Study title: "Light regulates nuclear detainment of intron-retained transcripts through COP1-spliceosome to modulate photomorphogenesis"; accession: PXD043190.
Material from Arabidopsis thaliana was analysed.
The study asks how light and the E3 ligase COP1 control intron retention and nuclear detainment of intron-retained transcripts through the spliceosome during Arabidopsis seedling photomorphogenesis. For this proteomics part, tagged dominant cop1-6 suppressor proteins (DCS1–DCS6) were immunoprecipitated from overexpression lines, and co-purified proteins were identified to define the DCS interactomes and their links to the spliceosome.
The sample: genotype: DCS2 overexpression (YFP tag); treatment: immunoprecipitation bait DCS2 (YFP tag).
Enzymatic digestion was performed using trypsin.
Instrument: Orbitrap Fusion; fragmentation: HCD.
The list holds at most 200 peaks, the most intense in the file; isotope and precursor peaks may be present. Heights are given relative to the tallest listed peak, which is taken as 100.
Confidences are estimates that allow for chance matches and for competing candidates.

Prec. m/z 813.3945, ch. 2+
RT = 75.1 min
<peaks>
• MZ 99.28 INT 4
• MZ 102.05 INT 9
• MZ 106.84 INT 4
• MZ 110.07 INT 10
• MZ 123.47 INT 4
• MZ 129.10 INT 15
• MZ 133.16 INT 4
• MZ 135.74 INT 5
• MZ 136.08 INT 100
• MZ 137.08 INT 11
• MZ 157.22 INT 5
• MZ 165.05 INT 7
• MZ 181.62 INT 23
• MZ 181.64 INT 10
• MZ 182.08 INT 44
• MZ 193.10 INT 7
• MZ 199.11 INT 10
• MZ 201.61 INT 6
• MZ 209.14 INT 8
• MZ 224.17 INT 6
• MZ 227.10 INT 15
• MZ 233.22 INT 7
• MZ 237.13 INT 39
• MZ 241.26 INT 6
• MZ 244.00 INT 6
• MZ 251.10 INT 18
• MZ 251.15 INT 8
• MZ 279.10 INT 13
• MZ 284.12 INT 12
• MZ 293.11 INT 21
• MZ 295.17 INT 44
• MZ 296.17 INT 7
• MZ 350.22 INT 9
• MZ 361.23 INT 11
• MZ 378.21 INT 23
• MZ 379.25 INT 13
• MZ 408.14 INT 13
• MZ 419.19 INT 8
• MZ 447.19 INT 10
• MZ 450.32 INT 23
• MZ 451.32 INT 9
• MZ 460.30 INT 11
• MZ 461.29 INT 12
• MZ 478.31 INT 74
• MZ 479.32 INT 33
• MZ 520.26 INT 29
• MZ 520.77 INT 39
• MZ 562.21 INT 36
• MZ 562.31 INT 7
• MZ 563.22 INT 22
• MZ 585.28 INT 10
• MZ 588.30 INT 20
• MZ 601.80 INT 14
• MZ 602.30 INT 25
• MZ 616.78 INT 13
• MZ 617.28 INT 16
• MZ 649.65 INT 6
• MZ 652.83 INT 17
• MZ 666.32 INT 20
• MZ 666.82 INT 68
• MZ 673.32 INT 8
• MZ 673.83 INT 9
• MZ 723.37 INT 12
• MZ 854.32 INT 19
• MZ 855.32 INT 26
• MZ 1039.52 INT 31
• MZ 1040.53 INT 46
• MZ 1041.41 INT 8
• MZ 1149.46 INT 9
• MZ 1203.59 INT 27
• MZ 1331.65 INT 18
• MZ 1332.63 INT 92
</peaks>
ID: KIHVPEGYDYELY, probability 99%
Molecular formula: C77H108N16O23 | Calculated monoisotopic mass: 1624.7773 Da | Matched intensity: 44% | Protein match: UDP-arabinopyranose mutase 2 (RGP2, Q9LFW1) | Taxon: Arabidopsis thaliana | Residues the ladder does not order: K1-H3, P5-D9
Fragment assignments:
- 102.05: imm E
- 110.07: imm H
- 136.08: imm Y
- 137.08: imm Y M+1
- 182.08: y1
- 224.17: b2-18
- 284.12: int PEG
- 295.17: y2
- 296.17: y2 M+1
- 350.22: int IHV
- 361.23: b3-18
- 379.25: b3
- 408.14: int DYE
- 447.19: int PEGY
- 450.32: a4
- 451.32: a4 M+1
- 460.30: b4-18
- 461.29: b4-17
- 478.31: b4
- 479.32: b4 M+1
- 520.26: b9(2+)
- 562.21: int PEGYD
- 563.22: int PEGYD M+1
- 601.80: b10(2+)
- 666.32: b11(2+)
- 1039.52: b9